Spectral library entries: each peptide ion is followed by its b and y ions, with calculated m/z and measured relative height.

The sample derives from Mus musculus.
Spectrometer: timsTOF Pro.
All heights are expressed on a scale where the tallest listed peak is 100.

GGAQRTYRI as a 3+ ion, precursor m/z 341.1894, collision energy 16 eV
354.711: 24% y5^2+
418.741: 44% y6^2+
451.266: 12% y3
454.259: 100% y7^2+
482.770: 36% y8^2+
552.314: 17% y4

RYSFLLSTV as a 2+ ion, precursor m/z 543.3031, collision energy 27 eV
306.166: 30% y3
407.204: 33% b3
554.272: 48% b4
667.356: 63% b5
780.440: 100% b6
867.472: 40% b7
968.520: 51% b8

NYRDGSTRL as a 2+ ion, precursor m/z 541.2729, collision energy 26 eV
533.304: 81% y5
549.242: 58% b4
648.331: 100% y6
693.295: 71% b6
794.343: 71% b7
950.444: 12% b8

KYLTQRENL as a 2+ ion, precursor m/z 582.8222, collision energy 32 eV
375.187: 24% y3
405.250: 52% b3
506.297: 20% b4
531.289: 30% y4
634.356: 29% b5
659.347: 46% y5
760.395: 74% y6
790.457: 44% b6
873.479: 100% y7
1033.542: 32% b8
1036.542: 32% y8

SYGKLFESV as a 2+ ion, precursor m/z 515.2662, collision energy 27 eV
308.124: 31% b3
334.161: 26% y3
436.219: 25% b4
481.229: 15% y4
549.303: 18% b5
594.313: 17% y5
696.372: 38% b6
722.408: 25% y6
779.430: 100% y7
825.414: 64% b7
912.446: 24% b8
942.493: 44% y8

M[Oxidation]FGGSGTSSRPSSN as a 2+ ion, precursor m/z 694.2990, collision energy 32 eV
295.111: 100% b2
307.125: 49% y3
352.133: 72% b3
404.178: 85% y4
409.154: 33% b4
496.186: 41% b5
553.208: 15% b6
560.279: 22% y5
647.311: 38% y6
654.255: 59% b7
734.343: 63% y7
741.287: 25% b8
828.319: 37% b9
835.390: 48% y8
892.412: 59% y9
979.444: 35% y10
984.420: 43% b10
1036.465: 31% y11
1093.487: 39% y12

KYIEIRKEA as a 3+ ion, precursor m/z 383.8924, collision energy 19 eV
308.692: 74% y5^2+
347.193: 35% y3
373.214: 37% y6^2+
429.756: 69% y7^2+
503.294: 16% y4
511.287: 100% y8^2+
530.811: 42% b8^2+
534.292: 22% b4
616.378: 42% y5
647.376: 32% b5
745.420: 47% y6
803.477: 42% b6
858.504: 19% y7